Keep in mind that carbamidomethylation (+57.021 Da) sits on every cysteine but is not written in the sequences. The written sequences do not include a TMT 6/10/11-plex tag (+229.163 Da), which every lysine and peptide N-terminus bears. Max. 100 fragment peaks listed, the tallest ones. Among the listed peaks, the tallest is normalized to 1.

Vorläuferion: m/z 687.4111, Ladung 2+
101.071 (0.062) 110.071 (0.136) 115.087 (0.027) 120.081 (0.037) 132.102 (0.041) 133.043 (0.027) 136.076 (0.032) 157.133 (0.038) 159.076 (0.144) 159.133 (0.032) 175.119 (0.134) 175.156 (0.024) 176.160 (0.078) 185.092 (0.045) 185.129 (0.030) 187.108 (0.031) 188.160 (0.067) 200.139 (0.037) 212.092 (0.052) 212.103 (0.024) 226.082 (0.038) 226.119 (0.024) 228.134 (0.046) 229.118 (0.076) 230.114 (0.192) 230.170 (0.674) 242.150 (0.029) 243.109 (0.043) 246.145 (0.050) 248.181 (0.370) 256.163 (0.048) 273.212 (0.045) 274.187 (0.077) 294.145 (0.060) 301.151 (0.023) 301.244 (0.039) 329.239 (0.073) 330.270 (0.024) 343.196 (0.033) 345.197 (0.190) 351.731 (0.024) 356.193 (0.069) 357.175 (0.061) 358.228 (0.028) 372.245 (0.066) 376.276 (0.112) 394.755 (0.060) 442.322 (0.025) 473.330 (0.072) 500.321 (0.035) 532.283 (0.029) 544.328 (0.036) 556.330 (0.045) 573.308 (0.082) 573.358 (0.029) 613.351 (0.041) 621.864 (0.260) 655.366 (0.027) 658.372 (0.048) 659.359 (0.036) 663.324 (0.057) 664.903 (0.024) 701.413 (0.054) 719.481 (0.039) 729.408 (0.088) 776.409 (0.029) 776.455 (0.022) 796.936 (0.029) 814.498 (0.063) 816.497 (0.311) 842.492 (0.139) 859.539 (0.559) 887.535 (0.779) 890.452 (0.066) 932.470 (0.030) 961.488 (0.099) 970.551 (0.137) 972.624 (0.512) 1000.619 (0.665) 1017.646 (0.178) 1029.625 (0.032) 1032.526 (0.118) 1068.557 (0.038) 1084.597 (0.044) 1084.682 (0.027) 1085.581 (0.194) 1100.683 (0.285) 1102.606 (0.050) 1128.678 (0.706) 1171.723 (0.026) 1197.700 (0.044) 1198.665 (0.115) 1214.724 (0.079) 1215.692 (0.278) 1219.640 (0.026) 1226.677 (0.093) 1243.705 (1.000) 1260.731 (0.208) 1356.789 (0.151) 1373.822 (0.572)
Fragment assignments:
887.535: b4+
1128.678: b6+
230.170: whole tag
1000.619: b5+
1373.822: precursor+
859.539: a4+
972.624: a5+
816.497: b3+
1100.683: a6+
621.864: b7++
345.197: b1+
229.118: y2-NH3+
356.193: y3-H2O+
101.071: immonium Q
357.175: y3-NH3+
246.145: y2+
228.134: y2-H2O+
556.330: b6-NH3++
613.351: b7-NH3++
132.102: y1+
1029.625: y7+
What it could be:
#1 DKNALQNI	98%
Modifications: only the fixed ones | Formula: C54[13C]8H106N14[15N]2O18 | Theoretical neutral mass: 1372.8080 Da | Mass error: -0.3 ppm | Bond coverage: 6 of 7 | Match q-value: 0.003 | Protein match: Periostin (POSTN, Q15063) | Organism: Homo sapiens | Neutral mass: 1372.808 Da | Residues the ladder does not order: K2-N3

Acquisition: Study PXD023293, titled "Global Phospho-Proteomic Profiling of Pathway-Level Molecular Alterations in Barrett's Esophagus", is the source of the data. The sample was obtained from Homo sapiens. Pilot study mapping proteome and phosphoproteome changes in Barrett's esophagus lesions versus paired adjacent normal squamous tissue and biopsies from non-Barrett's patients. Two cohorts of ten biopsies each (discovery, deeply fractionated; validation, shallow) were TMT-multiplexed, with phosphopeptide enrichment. Experimental condition: material: esophageal biopsy; multiplexed: Barrett's esophagus, paired adjacent normal and non-Barrett's control biopsies. The proteins underwent trypsin digestion. Instrument for these spectra: Q Exactive HF-X. Note that fragments of known charge are reported as if singly charged.